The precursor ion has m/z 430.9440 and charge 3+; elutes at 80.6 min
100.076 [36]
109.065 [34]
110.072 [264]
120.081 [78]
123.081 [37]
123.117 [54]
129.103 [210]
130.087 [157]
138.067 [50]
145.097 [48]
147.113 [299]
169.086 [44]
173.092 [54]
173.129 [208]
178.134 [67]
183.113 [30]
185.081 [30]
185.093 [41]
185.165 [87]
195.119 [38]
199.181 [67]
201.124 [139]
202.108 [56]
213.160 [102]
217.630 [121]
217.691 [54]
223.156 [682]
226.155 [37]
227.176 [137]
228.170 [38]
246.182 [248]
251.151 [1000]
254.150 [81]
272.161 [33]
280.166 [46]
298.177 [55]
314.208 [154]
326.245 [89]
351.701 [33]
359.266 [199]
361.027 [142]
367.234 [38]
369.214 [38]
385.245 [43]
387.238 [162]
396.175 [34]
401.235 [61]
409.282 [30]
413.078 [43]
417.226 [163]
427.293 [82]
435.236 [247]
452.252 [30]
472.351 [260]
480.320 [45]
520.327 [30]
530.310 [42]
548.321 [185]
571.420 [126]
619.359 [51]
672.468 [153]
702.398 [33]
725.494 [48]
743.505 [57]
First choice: HIPSLATVILVK (prob. 99%)
Modifications: none
Calculated mass: 1289.8071 Da
Intensity explained: 83%
Bonds covered: 9 of 11
Protein: Calcium/calmodulin-dependent protein kinase kinase 2 (CAMKK2, Q96RR4)
Protein's organism: Homo sapiens
Residues whose order the peaks leave open: H1-I2, P3-S4
Fragment matches: imm H 110.072, y(1)-H2O 129.103, y(1)-NH3 130.087, AT-CO internal 145.097, y(1) 147.113, AT internal 173.092, SL-CO internal 173.129, SL-H2O internal 183.113, PS internal 185.093, VI-CO internal 185.165, IL-CO internal 199.181, SL internal 201.124, VI internal 213.160, a(2) 223.156, IL internal 227.176, y(2)-H2O 228.170, y(2) 246.182, b(2) 251.151, SLA-H2O internal 254.150, SLA internal 272.161, IPS-H2O internal 280.166, IPS internal 298.177, TVI internal 314.208, VIL internal 326.245, b(7)-H2O²⁺ 351.701, y(3) 359.266, PSLA internal 369.214, LATV internal 385.245, b(8)-H2O²⁺ 401.235, b(4)-H2O 417.226, TVIL internal 427.293, b(4) 435.236, y(4) 472.351, a(5) 520.327, b(5)-H2O 530.310, b(5) 548.321, y(5) 571.420, b(6) 619.359, y(6) 672.468, b(7)-H2O 702.398, y(7)-H2O 725.494, y(7) 743.505

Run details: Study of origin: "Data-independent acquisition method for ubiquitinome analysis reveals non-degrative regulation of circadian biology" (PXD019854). Taxon: Homo sapiens. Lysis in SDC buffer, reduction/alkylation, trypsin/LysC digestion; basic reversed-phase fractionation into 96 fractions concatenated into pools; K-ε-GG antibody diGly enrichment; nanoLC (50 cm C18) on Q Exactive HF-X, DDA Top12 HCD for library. Conditions of this sample: strain: U2OS; material: cells; treatment: MG132 (proteasome inhibitor); dose: 10 µM; time: 4 h; medium: DMEM with 10% fetal bovine serum; extract: diGly (K-ε-GG) antibody enrichment; fraction: pool P2. The protein sample was treated with trypsin for digestion. These are HCD spectra.